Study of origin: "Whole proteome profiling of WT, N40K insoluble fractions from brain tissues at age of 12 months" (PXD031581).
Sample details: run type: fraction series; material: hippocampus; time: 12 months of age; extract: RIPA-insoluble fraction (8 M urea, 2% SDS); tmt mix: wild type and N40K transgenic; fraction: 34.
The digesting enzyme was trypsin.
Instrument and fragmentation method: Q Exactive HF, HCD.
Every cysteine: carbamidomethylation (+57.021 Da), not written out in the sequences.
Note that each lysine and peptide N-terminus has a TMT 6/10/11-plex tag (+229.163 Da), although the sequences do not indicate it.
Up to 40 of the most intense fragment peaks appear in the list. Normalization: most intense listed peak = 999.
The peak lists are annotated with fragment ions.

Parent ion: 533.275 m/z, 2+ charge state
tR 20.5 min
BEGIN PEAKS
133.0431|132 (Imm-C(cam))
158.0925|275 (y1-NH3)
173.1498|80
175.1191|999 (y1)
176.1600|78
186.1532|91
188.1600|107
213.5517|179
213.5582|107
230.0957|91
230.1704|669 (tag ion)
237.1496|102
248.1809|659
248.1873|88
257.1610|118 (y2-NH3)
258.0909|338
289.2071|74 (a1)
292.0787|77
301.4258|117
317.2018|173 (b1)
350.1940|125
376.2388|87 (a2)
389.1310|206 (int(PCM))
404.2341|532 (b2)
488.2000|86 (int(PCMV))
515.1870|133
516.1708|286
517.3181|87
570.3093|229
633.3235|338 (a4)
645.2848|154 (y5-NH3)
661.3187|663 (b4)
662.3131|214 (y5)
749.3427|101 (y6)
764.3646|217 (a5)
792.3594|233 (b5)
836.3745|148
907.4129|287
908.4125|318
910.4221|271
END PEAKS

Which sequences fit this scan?
SSPCMVR
Estimated probability: 99%

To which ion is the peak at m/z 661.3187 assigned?
m/z 661.3187 is due to b4, that is, the first 4 residues (SSPC), charge 1+.

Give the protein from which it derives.
E3 ubiquitin-protein ligase CBL-B (Cblb, Q3TTA7), residues 532 to 538.

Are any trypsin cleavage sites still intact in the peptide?
No.